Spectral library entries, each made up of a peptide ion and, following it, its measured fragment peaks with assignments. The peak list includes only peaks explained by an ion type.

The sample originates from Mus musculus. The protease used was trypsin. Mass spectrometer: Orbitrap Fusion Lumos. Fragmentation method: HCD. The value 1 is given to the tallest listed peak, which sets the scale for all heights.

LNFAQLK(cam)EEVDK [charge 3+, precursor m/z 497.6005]
120.080 = 1.00 = Imm-F
129.102 = 0.47 = y1-H2O
130.086 = 0.34 = y1-NH3
147.112 = 0.72 = y1
211.107 = 0.22 = b2-NH3
228.134 = 0.39 = b2
361.204 = 0.17 = y3
514.278 = 0.26 = y8-H2O^2+
514.769 = 0.43 = y8-NH3^2+
558.799 = 0.50 = y9^2+
619.297 = 0.28 = y5
632.332 = 0.49 = y10^2+
680.840 = 0.37 = y11-NH3^2+
689.352 = 0.21 = y11^2+
804.407 = 0.53 = y6
917.489 = 0.56 = y7
1028.520 = 0.18 = y8-NH3
1045.541 = 0.27 = y8
1116.580 = 0.39 = y9
Assignment confidence: strong

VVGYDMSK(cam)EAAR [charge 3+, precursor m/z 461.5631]
136.076 = 0.77 = Imm-Y
158.093 = 0.14 = y1-NH3
171.149 = 1.00 = a2
175.119 = 0.62 = y1
193.098 = 0.96 = int(GY-CO)
199.145 = 0.17 = b2
219.080 = 0.12 = int(MS)
221.093 = 0.36 = int(GY)
279.100 = 0.13 = int(YD)
317.195 = 0.24 = y3
336.121 = 0.49 = int(GYD)
359.699 = 0.12 = y6^2+
425.220 = 0.25 = y7^2+
446.239 = 0.47 = y4
482.733 = 0.29 = y8^2+
564.270 = 0.11 = y9^2+
592.777 = 0.30 = y10^2+
631.356 = 0.39 = y5
700.372 = 0.07 = y6-H2O
718.391 = 1.00 = y6
849.429 = 0.62 = y7
919.432 = 0.08 = b8-H2O
964.459 = 0.90 = y8
1184.540 = 0.10 = y10
Assignment confidence: strong